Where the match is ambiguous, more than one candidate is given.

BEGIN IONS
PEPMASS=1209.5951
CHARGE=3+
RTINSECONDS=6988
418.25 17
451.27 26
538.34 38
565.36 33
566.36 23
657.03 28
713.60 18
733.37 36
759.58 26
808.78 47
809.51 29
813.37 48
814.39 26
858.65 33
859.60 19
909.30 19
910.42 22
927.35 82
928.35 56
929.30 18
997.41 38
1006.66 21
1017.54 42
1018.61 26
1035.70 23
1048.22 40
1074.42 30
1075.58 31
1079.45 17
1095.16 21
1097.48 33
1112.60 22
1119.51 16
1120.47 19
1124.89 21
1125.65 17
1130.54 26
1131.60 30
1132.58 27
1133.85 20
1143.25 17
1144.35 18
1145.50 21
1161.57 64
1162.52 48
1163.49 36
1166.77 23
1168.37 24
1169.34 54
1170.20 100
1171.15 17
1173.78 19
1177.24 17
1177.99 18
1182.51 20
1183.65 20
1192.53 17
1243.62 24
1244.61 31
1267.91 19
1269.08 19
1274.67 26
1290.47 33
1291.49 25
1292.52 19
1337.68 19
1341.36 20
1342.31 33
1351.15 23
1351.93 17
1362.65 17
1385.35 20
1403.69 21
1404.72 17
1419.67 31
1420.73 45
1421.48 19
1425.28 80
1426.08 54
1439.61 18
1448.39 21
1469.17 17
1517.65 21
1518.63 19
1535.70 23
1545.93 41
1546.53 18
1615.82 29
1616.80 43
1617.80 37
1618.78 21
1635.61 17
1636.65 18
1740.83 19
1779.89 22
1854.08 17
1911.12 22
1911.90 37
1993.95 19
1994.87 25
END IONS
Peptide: (tmtpro)-LWESPNVLC(cam)LVYDVTNEESFNN(deam)C(cam)SK(tmtpro)
Match probability: 0.90
Lower-ranked matches: (tmtpro)-LWESPNVLC(cam)LVYDVTNEESFN(deam)NC(cam)SK(tmtpro) (prob. 0.10)
Mods: a TMTpro tag on the N-terminus, carbamidomethylation on C9, deamidation on N22, carbamidomethylation on C23 and a TMTpro tag on K25
Formula: C147[13C]14H246N34[15N]4O52S2
Calculated monoisotopic mass: 3625.7566 Da
Mass error: +1.9 ppm
Explained intensity: 32%
Source protein: Intraflagellar transport protein 27 homolog (IFT27, Q9BW83)
Organism: Homo sapiens
Residues whose order the peaks leave open: W2-E3, S4-V7, L10-V11, Y12-N16, N22-C23
Marked peaks, taking the likeliest candidate:
927.35 y(5)
1161.57 y(7)
928.35 y(5) iso1
1169.34 b(17)++
1162.52 y(7) iso1
813.37 y(4)
538.34 y(2)
997.41 b(14)++ or y(14)-H2O++
733.37 b(3)
1290.47 y(8)
1419.67 y(9)
1074.42 y(6)
1615.82 b(11)
1130.54 b(7)
814.39 y(4) iso1
451.27 y(1)
1291.49 y(8) iso1
1243.62 b(8)
1351.15 b(20)++
910.42 y(5)-NH3
1112.60 y(16)++ or b(7)-H2O
1006.66 y(14)++
1403.69 b(9)
1183.65 y(17)-H2O++
1404.72 b(9) iso1
1192.53 y(17)++
418.25 b(1)

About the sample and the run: The origin of the sample is Homo sapiens. Sample conditions: material: retina (macular punch inferior to fovea); mixed in multiplex: post-mortem interval 12 h and 18 h, 7 donors; fraction: high pH fraction 30% acetonitrile. Digest: trypsin. The instrument in this experiment was Orbitrap Eclipse; ions were fragmented by CID. Low-resolution MS/MS; allow 0.5 m/z on fragment masses.